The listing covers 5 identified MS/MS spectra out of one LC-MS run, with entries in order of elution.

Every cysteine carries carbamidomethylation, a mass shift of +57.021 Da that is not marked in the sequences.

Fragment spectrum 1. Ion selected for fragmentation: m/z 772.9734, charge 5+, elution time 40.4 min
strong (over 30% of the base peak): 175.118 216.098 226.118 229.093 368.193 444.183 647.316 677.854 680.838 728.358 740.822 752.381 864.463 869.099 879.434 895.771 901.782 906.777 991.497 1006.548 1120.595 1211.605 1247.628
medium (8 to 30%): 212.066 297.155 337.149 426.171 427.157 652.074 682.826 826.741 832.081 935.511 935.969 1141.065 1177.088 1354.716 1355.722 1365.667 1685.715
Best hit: NNSQIASGQNQPQAAAGSHQLSMGQPHNAAGPSPHTLR with an M+1 precursor
Estimated confidence: 85%
Peak annotations: 175.118 is y1, 212.066 is b2-NH3, 216.098 is internal-SQ, 226.118 is internal-QP, 229.093 is b2, 297.155 is internal-PQA, 368.193 is internal-PQAA, 426.171 is b4-H2O, 427.157 is b4-NH3, 444.183 is b4, 677.854 is y13++, 864.463 is y8, 879.434 is y17++, 906.777 is y27+++, 935.511 is y9, 935.969 is y18++, 991.497 is y19-NH3++, 1006.548 is y10, 1120.595 is y11, 1211.605 is y24++, 1354.716 is y13, 1355.722 is y13 isotope

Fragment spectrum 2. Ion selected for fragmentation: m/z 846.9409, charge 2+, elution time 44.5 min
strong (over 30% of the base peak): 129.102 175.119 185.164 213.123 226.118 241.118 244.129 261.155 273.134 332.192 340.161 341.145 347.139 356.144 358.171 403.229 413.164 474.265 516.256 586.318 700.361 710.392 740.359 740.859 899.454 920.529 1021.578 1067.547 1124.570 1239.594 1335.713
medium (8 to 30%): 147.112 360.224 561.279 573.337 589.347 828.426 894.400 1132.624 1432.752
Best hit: DKNWQTPLHVAAANK
Estimated confidence: 99%
Peak annotations: 129.102 is y1-H2O, 147.112 is y1, 226.118 is b2-H2O, 244.129 is b2, 261.155 is y2, 332.192 is y3, 340.161 is b3-H2O, 341.145 is b3-NH3, 358.171 is b3, 403.229 is y4, 474.265 is y5, 573.337 is y6, 589.347 is internal-PLHVAA, 710.392 is y7, 920.529 is y9, 1021.578 is y10, 1335.713 is y12

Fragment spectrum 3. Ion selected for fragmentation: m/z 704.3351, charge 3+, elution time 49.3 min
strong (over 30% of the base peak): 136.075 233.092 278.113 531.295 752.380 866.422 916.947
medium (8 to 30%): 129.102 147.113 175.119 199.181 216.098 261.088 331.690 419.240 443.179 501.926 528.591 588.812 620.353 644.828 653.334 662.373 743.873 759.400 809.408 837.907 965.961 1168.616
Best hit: YNTGGNPTEDVSVNSRPFR with an M+1 precursor
Estimated confidence: 90%
Peak annotations: 136.075 is immonium Y, 175.119 is y1, 216.098 is internal-NT, 261.088 is b2-NH3, 278.113 is b2, 331.690 is y5++, 419.240 is y3, 443.179 is internal-PTED, 531.295 is y9++, 588.812 is y10++, 653.334 is y11++, 662.373 is y5, 743.873 is y13-NH3++, 752.380 is y13++, 809.408 is y14++, 837.907 is y15++, 866.422 is y16++, 916.947 is y17++

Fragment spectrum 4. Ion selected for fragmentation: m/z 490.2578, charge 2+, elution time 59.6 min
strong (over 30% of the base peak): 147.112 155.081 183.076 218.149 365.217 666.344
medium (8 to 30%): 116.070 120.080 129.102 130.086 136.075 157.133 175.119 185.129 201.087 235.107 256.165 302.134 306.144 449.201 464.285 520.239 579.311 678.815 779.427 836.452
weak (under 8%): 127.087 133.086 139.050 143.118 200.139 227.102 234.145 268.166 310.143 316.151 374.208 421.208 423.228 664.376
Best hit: [Acetyl]-TGISDVFAK
Estimated confidence: 99%
Peak annotations: 116.070 is a1, 120.080 is immonium F, 129.102 is y1-H2O, 130.086 is y1-NH3, 147.112 is y1, 183.076 is b2-H2O, 200.139 is y2-H2O, 201.087 is b2, 218.149 is y2, 302.134 is internal-SDV, 316.151 is internal-ISD, 365.217 is y3, 449.201 is internal-SDVF, 464.285 is y4, 579.311 is y5, 666.344 is y6, 779.427 is y7, 836.452 is y8

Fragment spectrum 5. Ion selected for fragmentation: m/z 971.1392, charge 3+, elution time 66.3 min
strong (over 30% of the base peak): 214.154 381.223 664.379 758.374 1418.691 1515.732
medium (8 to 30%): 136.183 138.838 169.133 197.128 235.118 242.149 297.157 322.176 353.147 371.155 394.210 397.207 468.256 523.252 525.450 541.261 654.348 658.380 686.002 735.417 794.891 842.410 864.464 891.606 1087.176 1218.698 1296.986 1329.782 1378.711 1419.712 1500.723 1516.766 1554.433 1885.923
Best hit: QLPALDGSLMGPESPPAQEEEAPVSPHK
Estimated confidence: 90%
Peak annotations: 169.133 is internal-PV-CO, 197.128 is internal-PV, 214.154 is a2, 235.118 is internal-PH, 242.149 is b2, 297.157 is internal-PAQ, 322.176 is b3-NH3, 371.155 is internal-GPES, 381.223 is y3, 394.210 is internal-PPAQ, 397.207 is internal-PALD, 468.256 is y4, 523.252 is internal-PPAQE, 541.261 is internal-PALDGS, 664.379 is y6, 735.417 is y7, 758.374 is y14++, 864.464 is y8, 1418.691 is y13, 1515.732 is y14, 1885.923 is y18

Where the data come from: The sample analysed here came from Homo sapiens. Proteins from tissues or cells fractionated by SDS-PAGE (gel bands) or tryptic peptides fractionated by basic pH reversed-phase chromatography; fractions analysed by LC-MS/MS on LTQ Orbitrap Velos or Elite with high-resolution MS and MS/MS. Sample details: clinical group: histologically normal; time: adult; material: CD8+ T cells; extract: SDS-PAGE gel protein fractionation; method: gel fractionation, LTQ Orbitrap Elite; fraction: 08. The digesting enzyme was trypsin. The data were collected using HCD fragmentation.